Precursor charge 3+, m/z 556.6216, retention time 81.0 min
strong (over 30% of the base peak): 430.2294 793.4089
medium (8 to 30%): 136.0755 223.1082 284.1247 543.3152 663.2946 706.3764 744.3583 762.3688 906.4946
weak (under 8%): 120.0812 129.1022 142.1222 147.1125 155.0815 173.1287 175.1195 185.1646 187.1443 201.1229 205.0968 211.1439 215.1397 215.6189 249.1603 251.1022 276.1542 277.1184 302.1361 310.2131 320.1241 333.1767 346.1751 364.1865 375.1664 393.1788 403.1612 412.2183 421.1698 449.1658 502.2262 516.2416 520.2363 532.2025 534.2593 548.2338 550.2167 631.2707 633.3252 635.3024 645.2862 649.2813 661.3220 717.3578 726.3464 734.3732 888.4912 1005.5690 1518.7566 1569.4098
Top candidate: LTN[Deamidated]GFEVISYIPGEK
Match confidence: highly likely
Other candidates: none in contention
Calculated monoisotopic mass: 1666.8454 Da
Precursor mass error: -1.5 ppm
Share of listed intensity explained: 87%
Bonds covered: 11 of 14
Taxon: Paracoccus denitrificans
Measured neutral mass: 1666.843 Da
Annotation:
430.23,y4+
793.41,y7+
543.32,y5+
906.49,y8+
706.38,y6+
136.08,imm. Y
744.36,b7-H2O+
663.29,b6+
762.37,b7+
284.12,int. PGE
223.11,int. SY-CO
120.08,imm. F
449.17,int. N[Deamidated]GFE
645.29,b6-H2O+
251.10,int. SY
187.14,a2+
333.18,y3+
734.37,a7+
277.12,int. FE
412.22,y4-H2O+
215.14,b2+
201.12,int. IS
364.19,int. ISY
155.08,int. PG
173.13,int. IS-CO
346.18,int. ISY-H2O
635.30,a6+
276.15,y2+
516.24,b5-H2O+
320.12,int. N[Deamidated]GF
129.10,y1-H2O+
215.62,y4++
534.26,b5+
421.17,int. TN[Deamidated]GF
1005.57,y9+
211.14,int. IP
888.49,y8-H2O+
147.11,y1+
205.10,int. GF

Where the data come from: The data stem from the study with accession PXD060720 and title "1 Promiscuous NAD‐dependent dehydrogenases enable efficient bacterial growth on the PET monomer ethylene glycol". Species: Paracoccus denitrificans SD1. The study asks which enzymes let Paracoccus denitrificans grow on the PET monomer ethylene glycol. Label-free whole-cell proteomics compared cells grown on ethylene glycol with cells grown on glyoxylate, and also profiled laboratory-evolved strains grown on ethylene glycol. The digesting enzyme was trypsin. The fragmentation method was HCD, and the measurements were made on Orbitrap Exploris 480.